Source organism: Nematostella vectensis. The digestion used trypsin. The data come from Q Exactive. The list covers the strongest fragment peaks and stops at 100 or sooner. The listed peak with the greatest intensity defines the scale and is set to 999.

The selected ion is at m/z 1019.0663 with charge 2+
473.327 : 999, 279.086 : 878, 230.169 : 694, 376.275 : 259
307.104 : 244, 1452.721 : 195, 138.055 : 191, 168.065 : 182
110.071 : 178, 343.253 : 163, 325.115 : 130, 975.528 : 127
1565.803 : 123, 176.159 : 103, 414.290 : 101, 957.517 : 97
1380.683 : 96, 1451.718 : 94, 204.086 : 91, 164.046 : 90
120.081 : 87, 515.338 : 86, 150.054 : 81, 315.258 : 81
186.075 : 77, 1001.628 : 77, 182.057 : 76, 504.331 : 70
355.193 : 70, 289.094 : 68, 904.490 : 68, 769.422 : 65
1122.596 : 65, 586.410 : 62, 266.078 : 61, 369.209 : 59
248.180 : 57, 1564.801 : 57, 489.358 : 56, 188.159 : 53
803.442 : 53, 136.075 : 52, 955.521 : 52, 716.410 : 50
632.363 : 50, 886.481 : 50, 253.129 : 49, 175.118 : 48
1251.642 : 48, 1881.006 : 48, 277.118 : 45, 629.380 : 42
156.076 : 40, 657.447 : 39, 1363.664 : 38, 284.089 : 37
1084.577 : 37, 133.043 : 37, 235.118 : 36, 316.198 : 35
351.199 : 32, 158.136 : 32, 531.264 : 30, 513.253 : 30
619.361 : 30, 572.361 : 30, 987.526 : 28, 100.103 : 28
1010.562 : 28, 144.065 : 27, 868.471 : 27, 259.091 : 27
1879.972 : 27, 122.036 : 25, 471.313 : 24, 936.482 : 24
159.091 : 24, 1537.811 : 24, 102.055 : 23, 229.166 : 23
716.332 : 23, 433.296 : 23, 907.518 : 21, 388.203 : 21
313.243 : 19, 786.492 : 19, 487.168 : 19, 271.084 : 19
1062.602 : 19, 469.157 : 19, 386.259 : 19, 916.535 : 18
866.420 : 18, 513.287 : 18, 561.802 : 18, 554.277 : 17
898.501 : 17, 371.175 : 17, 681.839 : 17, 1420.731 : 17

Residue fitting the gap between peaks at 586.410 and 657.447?
The gap is 71.037, which matches alanine (A), residue mass 71.037.

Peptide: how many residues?
The peptide is 16 residues long.

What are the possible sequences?
- [+229.1629]-LATGGSSTAFEEAIPK[+229.1629], probability 99%

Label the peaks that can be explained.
{"102.055": "immonium E", "120.081": "immonium F", "230.169": "intact tag", "315.258": "a1+", "343.253": "b1+", "376.275": "y1+", "414.290": "b2+", "473.327": "y2+", "515.338": "b3+", "572.361": "b4+", "586.410": "y3+", "629.380": "b5+", "657.447": "y4+", "716.410": "b6+", "786.492": "y5+", "803.442": "b7+", "886.481": "b8-H2O+", "898.501": "y6-NH3+", "904.490": "b8+", "957.517": "b9-H2O+", "975.528": "b9+", "1062.602": "y7+", "1122.596": "b10+", "1251.642": "b11+", "1380.683": "b12+", "1451.718": "b13+", "1564.801": "b14+"}

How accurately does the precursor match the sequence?
The m/z should be 1019.0671 in theory, so the error is -0.7 ppm.

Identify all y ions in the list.
y1, y2, y3, y4, y5 and y7.

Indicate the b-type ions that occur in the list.
b1, b2, b3, b4, b5, b6, b7, b8, b9, b10, b11, b12, b13 and b14.

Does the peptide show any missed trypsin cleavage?
Count: 0.